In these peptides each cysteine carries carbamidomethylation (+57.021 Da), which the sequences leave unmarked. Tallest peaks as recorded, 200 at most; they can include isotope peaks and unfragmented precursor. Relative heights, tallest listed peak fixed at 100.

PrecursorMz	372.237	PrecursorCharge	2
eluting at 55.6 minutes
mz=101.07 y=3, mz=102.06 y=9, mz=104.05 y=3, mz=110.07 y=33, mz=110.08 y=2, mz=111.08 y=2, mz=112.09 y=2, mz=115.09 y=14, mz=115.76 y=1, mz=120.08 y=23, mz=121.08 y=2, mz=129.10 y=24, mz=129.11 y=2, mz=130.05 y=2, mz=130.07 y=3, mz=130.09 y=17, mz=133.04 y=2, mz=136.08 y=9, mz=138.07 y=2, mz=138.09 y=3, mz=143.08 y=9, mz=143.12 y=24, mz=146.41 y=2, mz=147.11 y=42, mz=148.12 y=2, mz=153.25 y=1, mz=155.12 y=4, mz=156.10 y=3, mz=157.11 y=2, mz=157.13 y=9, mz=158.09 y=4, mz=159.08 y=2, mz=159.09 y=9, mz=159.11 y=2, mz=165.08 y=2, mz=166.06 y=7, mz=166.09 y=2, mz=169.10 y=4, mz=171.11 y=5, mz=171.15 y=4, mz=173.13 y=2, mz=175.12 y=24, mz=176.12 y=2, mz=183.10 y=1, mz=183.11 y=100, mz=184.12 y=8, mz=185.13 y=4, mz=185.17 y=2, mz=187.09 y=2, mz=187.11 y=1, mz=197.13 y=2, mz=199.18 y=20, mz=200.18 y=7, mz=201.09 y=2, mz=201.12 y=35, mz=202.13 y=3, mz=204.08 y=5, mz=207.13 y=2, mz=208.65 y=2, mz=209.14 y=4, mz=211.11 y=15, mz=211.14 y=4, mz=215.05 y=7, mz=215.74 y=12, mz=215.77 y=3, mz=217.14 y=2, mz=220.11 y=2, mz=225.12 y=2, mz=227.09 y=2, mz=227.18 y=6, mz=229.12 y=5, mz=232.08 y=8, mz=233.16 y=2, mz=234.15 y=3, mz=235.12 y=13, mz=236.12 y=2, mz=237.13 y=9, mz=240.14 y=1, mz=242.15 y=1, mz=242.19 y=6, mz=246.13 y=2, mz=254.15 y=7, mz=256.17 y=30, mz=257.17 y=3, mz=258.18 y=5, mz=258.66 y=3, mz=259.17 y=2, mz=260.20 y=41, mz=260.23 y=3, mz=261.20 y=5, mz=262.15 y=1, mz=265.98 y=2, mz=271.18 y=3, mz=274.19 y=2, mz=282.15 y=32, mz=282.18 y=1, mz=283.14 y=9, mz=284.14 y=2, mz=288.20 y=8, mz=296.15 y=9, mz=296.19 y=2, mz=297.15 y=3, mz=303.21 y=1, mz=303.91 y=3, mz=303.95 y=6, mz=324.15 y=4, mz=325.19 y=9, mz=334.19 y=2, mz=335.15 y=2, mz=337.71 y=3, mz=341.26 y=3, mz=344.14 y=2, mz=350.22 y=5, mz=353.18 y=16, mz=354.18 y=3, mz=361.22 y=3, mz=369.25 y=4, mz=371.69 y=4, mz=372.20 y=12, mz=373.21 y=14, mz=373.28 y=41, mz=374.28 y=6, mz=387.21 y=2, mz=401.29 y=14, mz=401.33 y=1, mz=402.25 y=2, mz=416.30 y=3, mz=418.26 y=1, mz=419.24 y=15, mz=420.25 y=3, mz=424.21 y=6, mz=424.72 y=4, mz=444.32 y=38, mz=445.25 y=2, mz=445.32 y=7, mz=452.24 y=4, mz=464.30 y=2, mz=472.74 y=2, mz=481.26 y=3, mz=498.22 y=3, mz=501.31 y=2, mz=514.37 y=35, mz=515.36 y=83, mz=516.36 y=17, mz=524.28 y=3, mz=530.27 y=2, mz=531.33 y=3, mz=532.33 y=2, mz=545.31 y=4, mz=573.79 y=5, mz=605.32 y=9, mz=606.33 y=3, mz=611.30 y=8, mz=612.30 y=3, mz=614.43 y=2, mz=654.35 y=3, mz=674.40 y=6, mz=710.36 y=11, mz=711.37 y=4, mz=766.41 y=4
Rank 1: EVAALLK
Certainty: confident
Next best: none
Molecular formula: C34H62N8O10; Theoretical neutral mass: 742.4589 Da; Observed mass: 742.459 Da
What each peak is: 102.06 = a1 | 129.10 = y1-H2O | 130.09 = y1-NH3 | 147.11 = y1 | 148.12 = y1+i | 201.12 = a2 | 202.13 = a2+i | 211.11 = b2-H2O | 229.12 = b2 | 242.15 = internal VAA | 242.19 = y2-H2O | 256.17 = internal AAL | 257.17 = internal AAL+i | 258.18 = y5²⁺ | 260.20 = y2 | 261.20 = y2+i | 282.15 = b3-H2O | 353.18 = b4-H2O | 369.25 = internal AALL | 444.32 = y4 | 445.32 = y4+i | 515.36 = y5 | 516.36 = y5+i | 614.43 = y6

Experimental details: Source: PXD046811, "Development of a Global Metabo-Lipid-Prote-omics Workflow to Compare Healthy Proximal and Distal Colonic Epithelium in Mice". The sample was taken from Mus musculus. Recorded for this sample: genotype: wild type; health: healthy. Protease for the digest: trypsin. Acquisition: HCD on Q Exactive HF-X.